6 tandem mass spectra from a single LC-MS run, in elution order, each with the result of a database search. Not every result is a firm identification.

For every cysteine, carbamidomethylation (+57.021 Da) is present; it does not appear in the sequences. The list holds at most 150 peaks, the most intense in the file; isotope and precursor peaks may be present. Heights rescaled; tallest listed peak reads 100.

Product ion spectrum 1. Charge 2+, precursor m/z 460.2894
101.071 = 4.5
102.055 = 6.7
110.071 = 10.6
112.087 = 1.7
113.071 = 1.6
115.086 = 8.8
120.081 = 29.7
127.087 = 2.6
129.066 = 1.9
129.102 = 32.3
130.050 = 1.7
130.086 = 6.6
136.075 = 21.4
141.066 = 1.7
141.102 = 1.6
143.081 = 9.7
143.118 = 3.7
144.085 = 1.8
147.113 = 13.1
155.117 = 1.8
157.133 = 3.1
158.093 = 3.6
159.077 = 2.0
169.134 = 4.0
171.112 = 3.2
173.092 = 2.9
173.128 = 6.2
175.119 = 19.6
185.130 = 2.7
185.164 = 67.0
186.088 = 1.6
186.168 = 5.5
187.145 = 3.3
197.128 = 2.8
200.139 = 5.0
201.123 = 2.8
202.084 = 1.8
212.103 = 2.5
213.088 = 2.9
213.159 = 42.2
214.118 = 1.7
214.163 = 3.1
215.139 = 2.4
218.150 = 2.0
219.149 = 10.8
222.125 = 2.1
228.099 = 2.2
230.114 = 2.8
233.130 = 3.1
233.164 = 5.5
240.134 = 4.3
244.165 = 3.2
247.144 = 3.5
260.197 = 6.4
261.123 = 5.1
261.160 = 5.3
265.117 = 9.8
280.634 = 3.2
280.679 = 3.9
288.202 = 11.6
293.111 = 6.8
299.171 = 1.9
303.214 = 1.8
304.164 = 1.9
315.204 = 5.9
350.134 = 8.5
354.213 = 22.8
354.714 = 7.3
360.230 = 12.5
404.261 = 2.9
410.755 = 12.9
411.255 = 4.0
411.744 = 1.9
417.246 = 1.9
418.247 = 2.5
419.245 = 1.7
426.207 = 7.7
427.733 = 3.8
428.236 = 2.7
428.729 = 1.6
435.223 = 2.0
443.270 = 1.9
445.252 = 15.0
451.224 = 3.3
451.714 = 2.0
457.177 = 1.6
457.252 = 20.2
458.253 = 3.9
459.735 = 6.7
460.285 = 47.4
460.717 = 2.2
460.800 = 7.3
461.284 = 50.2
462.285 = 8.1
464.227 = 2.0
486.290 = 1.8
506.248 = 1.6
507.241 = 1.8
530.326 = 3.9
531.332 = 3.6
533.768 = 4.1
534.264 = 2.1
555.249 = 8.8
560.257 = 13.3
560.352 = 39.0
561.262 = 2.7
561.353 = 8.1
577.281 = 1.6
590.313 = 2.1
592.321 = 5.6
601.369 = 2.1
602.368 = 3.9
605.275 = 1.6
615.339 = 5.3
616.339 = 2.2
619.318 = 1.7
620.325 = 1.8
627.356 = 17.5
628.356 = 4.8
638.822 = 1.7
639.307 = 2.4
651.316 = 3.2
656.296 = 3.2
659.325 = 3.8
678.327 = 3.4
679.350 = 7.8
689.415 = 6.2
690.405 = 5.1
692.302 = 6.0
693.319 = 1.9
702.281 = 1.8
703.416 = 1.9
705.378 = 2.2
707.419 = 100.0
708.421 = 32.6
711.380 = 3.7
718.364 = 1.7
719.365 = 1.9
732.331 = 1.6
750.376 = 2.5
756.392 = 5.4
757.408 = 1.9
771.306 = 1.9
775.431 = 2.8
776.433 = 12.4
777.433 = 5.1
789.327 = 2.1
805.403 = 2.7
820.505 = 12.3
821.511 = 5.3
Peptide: VLFVGTKR
Est. probability: 50%
Competing matches: n/a
Matched peaks: 112.087 immonium R-17, 120.081 immonium F, 141.066 GT-18 internal, 158.093 y1-17, 159.077 GT internal, 175.119 y1, 185.164 a2, 186.168 a2 M+1, 213.159 b2, 214.163 b2 M+1, 219.149 FV-28 internal, 233.164 LF-28 internal, 247.144 FV internal, 261.160 LF internal, 280.679 y5^2+, 303.214 y2, 354.213 y6^2+, 354.714 y6^2+ M+1, 360.230 b3, 404.261 y3, 410.755 y7^2+, 411.255 y7^2+ M+1, 443.270 y4-18, 560.352 y5, 561.353 y5 M+1, 689.415 y6-18, 707.419 y6, 708.421 y6 M+1, 820.505 y7, 821.511 y7 M+1
Probably mixed in: AASSAILER (2+), giving 143.081 b2, 230.114 b3, 304.164 y2, 417.246 y3, 530.326 y4, 601.369 y5, 775.431 y7

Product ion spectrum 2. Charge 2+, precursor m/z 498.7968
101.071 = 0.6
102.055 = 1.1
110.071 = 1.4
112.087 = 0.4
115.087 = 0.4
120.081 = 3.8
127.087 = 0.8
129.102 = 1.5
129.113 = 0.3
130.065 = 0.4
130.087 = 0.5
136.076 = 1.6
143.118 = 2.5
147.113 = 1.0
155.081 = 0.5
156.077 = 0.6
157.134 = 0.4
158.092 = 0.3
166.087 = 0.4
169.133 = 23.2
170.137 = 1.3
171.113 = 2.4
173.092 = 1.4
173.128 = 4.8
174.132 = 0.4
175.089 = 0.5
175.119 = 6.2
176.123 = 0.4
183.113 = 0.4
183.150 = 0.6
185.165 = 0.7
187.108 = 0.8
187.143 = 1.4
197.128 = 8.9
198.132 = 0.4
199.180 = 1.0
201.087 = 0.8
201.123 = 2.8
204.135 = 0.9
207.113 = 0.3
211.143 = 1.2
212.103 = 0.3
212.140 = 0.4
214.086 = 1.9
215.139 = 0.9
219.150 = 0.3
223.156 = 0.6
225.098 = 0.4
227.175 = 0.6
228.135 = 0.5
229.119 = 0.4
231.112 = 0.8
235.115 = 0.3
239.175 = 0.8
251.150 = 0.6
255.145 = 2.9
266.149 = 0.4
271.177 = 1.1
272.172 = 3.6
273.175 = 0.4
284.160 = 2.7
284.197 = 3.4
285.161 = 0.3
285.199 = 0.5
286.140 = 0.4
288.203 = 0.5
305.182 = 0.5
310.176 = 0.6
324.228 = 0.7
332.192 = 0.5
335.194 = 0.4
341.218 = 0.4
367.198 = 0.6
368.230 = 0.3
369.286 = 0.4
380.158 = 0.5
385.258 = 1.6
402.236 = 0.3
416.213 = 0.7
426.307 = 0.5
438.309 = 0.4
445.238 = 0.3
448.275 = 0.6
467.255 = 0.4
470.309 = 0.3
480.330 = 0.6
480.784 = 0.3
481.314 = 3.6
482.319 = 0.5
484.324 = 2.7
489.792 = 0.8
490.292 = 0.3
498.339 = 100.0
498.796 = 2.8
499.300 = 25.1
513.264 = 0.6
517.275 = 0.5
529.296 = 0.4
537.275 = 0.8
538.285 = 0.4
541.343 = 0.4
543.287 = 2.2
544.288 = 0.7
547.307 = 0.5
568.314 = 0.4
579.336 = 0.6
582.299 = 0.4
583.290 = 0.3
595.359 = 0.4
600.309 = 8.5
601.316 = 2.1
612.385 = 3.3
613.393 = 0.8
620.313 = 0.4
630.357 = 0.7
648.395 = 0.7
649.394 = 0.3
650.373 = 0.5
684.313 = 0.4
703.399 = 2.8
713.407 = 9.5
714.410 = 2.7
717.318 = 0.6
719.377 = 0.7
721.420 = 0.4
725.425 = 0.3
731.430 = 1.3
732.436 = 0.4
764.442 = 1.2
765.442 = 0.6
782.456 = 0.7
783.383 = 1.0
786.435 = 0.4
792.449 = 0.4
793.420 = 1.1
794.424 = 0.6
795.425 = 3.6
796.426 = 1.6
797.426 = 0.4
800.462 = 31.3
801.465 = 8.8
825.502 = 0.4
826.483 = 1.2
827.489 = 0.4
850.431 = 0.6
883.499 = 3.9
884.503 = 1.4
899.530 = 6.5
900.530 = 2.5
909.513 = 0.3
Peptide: IGILGPNGAGK
Est. probability: 95%
Competing matches: n/a
Matched peaks: 129.102 y1-18, 130.087 y1-17, 143.118 a2, 147.113 y1, 171.113 b2, 187.108 y2-17, 204.135 y2, 284.197 b3, 285.199 b3 M+1, 332.192 y4, 489.792 prec-18^2+, 490.292 prec-18^2+ M+1, 498.796 prec^2+, 543.287 y6, 544.288 y6 M+1, 583.290 y7-17, 600.309 y7, 601.316 y7 M+1, 826.483 y9, 827.489 y9 M+1, 883.499 y10, 884.503 y10 M+1
Probably mixed in: TVM[Oxidation]SILTSK (2+), giving 201.123 b2, 335.194 y3, 448.275 y4, 648.395 y6, 795.425 y7

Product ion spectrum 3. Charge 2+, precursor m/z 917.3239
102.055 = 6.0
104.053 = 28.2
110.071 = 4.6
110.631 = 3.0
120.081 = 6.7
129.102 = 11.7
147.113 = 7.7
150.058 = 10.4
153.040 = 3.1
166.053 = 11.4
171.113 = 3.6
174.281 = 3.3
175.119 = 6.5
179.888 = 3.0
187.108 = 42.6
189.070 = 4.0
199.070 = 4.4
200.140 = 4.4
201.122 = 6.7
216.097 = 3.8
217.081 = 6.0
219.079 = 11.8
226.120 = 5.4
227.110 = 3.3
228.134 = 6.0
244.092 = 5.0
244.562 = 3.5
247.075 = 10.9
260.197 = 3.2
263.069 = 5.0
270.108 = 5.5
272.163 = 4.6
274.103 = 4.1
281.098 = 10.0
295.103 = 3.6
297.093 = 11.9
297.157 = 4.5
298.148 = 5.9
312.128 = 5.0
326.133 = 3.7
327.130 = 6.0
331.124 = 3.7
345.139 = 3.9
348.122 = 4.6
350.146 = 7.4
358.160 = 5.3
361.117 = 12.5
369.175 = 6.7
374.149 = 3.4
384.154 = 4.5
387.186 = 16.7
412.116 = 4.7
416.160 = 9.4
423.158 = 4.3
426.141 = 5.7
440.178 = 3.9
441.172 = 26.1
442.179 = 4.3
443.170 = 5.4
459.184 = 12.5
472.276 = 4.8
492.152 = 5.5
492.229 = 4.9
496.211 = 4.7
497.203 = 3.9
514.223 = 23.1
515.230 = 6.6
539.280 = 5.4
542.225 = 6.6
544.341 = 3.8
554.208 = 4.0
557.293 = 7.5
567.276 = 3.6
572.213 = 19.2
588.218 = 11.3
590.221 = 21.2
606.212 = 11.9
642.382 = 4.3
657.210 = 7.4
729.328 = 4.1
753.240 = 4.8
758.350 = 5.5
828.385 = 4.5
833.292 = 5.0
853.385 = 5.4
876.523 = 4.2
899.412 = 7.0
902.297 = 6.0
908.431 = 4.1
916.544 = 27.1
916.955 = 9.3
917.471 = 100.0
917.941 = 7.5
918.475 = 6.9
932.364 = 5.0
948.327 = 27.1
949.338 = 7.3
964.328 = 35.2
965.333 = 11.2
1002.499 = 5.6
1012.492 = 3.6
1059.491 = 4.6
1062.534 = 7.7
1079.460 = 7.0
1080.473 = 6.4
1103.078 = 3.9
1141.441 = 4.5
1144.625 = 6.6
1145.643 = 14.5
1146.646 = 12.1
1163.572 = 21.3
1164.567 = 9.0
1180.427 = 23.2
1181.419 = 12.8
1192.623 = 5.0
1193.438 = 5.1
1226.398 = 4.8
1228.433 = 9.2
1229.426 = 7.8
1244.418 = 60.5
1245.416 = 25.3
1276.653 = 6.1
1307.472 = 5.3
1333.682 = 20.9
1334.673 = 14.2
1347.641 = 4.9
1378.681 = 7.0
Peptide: ESAGGGMPGGMGGMGGMDM[Oxidation]M
Est. probability: 35%
Competing matches: ESAGGGMPGGMGGM[Oxidation]GGMDMM (confidence 30%); ESAGGGMPGGMGGMGGMDMM[Oxidation] (confidence 10%); ESAGGGMPGGMGGMGGM[Oxidation]DMM (confidence 10%)
The fragments leave the site open.
Matched peaks (best match): 102.055 a1, 104.053 immonium M, 150.058 y1, 199.070 b2-18, 216.097 SAG internal, 217.081 b2, 270.108 b3-18, 297.093 y2, 327.130 b4-18, 345.139 b4, 348.122 y3-64, 361.117 GGMD internal, 384.154 b5-18, 412.116 y3, 441.172 b6-18, 442.179 b6-18 M+1, 459.184 b6, 572.213 b7-18, 590.221 b7, 657.210 y6, 902.297 y9, 932.364 b11, 1180.427 y13-64, 1226.398 y13-18, 1244.418 y13, 1245.416 y13 M+1

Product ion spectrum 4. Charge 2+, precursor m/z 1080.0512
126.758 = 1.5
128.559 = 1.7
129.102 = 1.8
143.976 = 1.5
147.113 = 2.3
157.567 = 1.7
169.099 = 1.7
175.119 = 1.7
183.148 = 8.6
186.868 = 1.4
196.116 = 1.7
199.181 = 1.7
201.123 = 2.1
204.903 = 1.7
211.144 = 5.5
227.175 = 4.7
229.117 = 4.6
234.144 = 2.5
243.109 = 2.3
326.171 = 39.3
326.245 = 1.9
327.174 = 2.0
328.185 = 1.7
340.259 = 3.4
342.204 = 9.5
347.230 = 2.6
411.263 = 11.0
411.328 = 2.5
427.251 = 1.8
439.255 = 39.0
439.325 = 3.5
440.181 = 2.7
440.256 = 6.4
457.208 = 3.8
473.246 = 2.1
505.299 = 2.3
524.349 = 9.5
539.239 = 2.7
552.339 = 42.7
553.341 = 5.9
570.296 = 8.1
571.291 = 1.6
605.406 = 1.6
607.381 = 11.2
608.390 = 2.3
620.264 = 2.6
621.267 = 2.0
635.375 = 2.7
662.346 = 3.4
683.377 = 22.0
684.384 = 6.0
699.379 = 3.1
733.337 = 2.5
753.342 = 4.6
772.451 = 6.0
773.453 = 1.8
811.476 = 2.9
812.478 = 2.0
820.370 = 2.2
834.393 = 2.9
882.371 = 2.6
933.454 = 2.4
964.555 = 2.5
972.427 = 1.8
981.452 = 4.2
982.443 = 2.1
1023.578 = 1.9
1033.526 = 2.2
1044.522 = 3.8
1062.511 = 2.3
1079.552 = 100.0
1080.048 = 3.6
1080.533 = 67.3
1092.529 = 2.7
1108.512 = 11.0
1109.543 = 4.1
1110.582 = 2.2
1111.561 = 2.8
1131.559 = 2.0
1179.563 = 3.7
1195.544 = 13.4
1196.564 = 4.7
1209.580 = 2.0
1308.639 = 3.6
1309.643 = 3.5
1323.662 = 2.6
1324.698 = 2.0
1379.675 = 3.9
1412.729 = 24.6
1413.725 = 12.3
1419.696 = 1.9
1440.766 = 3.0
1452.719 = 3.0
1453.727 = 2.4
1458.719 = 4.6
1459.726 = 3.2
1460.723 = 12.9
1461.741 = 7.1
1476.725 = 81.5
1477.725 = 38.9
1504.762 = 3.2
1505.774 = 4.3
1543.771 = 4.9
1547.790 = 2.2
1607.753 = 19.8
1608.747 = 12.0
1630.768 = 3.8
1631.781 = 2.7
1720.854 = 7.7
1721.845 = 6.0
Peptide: PIDILMPALSPTM[Oxidation]EEGTLSK
Est. probability: 99%
Competing matches: n/a
Matched peaks: 129.102 y1-18, 147.113 y1, 169.099 PA internal, 183.148 a2, 199.181 IL-28 internal, 201.123 LS internal, 211.144 b2, 227.175 IL internal, 229.117 ID internal, 234.144 y2, 326.171 b3, 327.174 b3 M+1, 342.204 IDI internal, 347.230 y3, 411.263 a4, 439.255 b4, 440.256 b4 M+1, 473.246 DILM internal, 505.299 y5, 552.339 b5, 553.341 b5 M+1, 683.377 b6, 684.384 b6 M+1, 964.555 b9, 1044.522 y10-64, 1080.048 prec^2+, 1108.512 y10, 1131.559 y11-64, 1195.544 y11, 1308.639 y12, 1309.643 y12 M+1, 1379.675 y13, 1412.729 y14-64, 1413.725 y14-64 M+1, 1458.719 y14-18, 1459.726 y14-18 M+1, 1476.725 y14, 1477.725 y14 M+1, 1543.771 y15-64, 1607.753 y15, 1608.747 y15 M+1, 1720.854 y16, 1721.845 y16 M+1

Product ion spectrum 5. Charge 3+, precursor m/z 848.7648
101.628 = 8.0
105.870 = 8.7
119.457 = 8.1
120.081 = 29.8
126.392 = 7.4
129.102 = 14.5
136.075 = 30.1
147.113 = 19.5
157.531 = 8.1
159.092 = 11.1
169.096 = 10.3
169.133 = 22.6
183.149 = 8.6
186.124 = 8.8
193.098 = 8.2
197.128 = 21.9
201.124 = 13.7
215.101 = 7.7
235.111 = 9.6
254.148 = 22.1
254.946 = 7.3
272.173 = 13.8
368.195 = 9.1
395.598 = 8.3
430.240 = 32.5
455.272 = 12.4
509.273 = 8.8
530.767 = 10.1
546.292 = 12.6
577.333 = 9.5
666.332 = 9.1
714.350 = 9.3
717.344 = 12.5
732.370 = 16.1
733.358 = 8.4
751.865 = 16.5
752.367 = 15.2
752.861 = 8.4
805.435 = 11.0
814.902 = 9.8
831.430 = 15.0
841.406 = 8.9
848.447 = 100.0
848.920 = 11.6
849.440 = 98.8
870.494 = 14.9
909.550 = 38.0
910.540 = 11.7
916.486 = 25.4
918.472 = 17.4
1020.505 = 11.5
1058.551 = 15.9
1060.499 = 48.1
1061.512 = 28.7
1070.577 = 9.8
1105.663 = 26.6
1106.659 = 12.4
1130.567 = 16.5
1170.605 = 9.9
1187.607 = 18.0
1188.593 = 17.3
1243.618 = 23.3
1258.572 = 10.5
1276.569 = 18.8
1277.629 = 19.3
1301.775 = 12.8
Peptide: YGINVNAIAPGVVDTPMWDVVDAK
Est. probability: 85%
Competing matches: n/a
Matched peaks: 129.102 y1-18, 136.075 immonium Y, 147.113 y1, 159.092 immonium W, 193.098 a2, 201.124 y2-17, 254.148 PGV internal, 530.767 y9^2+, 714.350 b7-18, 732.370 b7, 814.902 y15^2+, 841.406 y16-18^2+, 916.486 b9, 1060.499 y9, 1061.512 y9 M+1, 1070.577 b11, 1258.572 y11-18, 1276.569 y11

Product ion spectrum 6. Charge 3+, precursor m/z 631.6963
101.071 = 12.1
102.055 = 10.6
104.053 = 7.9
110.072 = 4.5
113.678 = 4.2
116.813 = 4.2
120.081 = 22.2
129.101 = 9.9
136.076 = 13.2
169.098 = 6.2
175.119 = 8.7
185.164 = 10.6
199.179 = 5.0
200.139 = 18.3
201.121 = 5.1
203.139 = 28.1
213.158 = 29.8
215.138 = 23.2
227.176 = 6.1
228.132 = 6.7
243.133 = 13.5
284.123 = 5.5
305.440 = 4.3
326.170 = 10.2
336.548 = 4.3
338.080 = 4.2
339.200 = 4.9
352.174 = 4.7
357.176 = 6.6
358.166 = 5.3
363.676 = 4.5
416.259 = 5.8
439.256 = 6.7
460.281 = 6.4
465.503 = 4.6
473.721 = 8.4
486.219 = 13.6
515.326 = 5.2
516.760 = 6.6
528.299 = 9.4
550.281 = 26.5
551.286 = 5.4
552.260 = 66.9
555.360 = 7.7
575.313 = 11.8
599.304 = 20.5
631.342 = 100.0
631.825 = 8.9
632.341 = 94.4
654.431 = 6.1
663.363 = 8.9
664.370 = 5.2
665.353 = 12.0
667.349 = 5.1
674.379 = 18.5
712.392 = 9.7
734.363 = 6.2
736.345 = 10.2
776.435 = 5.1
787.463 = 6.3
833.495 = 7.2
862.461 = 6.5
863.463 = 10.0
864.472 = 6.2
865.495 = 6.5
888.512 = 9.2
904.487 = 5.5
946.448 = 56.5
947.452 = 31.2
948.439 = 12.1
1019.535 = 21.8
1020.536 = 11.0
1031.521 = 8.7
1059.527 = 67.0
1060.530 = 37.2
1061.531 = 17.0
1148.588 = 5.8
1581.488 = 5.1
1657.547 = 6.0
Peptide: VLVPAPGELETIVDTIAR
Est. probability: 90%
Competing matches: n/a
Matched peaks: 102.055 immonium E, 175.119 y1, 185.164 a2, 213.158 b2, 460.281 y4, 575.313 y5, 674.379 y6, 787.463 y7, 888.512 y8

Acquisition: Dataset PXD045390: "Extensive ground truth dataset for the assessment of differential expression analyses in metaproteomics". A ground-truth metaproteomics dataset built to benchmark statistical methods for differential protein abundance. Six microbes were grown in biological quadruplicate under one or two conditions (temperature, light, medium, or closely related strains) and their peptides were mixed at defined ratios into three background matrices (mouse feces, sterile corn root, gnotobiotic mouse feces), giving 13 mixes of different complexity in quadruplicate; pure cultures were also measured. The proteins had been digested by trypsin. How were the spectra acquired? On Orbitrap Exploris 480, using HCD.